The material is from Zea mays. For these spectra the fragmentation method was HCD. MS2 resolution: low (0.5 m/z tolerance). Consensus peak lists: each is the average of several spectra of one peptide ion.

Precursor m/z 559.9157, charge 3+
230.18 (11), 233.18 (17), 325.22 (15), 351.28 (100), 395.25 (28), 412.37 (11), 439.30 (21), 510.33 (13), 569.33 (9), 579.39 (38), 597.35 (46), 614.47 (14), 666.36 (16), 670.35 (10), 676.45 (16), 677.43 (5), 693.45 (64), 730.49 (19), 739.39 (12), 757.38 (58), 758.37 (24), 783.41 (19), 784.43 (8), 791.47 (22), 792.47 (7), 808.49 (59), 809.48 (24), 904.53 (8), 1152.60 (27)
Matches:
  SDWHAC[Carbamidomethyl]LDNEVGFK, confident, 99%
PTMs: carbamidomethylation on C6
Monoisotopic mass: 1676.7253 Da
Explained intensity: 72%
Fragment matches: {"y3+": 351.28, "a5+": 569.33, "y5+": 579.39, "b5+": 597.35, "y6-NH3+": 676.45, "y6-NH3+ isotope": 677.43, "y6+": 693.45, "b6-H2O+": 739.39, "b6+": 757.38, "b6+ isotope": 758.37, "y7-NH3+": 791.47, "y7-NH3+ isotope": 792.47, "y7+": 808.49, "y7+ isotope": 809.48, "y8-NH3+": 904.53, "y10+": 1152.60}